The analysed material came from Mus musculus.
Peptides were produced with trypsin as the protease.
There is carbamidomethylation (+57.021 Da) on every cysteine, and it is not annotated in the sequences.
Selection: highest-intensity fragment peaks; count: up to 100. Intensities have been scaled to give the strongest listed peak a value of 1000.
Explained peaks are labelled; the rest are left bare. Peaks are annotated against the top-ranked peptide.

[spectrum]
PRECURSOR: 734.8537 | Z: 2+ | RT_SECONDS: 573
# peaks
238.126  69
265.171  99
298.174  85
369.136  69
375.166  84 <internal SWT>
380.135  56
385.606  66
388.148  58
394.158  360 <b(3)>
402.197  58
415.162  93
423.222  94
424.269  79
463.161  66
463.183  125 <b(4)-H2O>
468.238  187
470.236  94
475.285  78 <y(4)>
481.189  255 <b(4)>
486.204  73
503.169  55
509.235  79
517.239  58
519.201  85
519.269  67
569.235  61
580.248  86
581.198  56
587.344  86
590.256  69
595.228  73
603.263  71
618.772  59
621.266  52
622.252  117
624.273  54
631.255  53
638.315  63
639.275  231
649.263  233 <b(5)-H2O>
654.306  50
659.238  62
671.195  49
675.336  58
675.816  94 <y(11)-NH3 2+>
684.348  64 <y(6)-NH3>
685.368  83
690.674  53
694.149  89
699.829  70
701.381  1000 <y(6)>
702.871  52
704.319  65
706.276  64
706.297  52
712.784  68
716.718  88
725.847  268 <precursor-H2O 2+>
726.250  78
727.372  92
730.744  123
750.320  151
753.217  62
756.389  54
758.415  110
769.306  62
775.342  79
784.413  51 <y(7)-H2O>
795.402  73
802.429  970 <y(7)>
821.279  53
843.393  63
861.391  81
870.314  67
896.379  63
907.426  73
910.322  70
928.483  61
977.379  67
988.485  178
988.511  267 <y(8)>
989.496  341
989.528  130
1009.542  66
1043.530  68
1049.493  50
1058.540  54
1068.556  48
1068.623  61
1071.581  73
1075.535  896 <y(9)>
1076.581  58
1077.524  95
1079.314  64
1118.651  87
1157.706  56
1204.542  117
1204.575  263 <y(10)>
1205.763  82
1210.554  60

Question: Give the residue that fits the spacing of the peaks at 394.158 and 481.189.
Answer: Taking the difference yields 87.031, in agreement with serine (S), residue mass 87.032.

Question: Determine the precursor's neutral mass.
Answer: Taking the proton mass 1.00728 off the m/z and then multiplying by 2 gives 1467.693 Da.

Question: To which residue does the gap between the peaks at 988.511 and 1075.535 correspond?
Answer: The gap amounts to 87.024; the matching residue is serine (S) at residue mass 87.032.

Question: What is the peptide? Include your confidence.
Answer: TYESWTPEQISK (99%)

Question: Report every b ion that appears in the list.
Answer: b3 and b4.

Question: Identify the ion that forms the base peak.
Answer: Identity of m/z 701.381: y(6) - the last 6 residues (PEQISK), charge 1+.

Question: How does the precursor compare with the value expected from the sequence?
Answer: The calculated m/z equals 734.8514; accordingly, the error equals +3.2 ppm.

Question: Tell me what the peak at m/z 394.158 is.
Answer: m/z 394.158, ion b(3), the first 3 residues (TYE), charge 1+.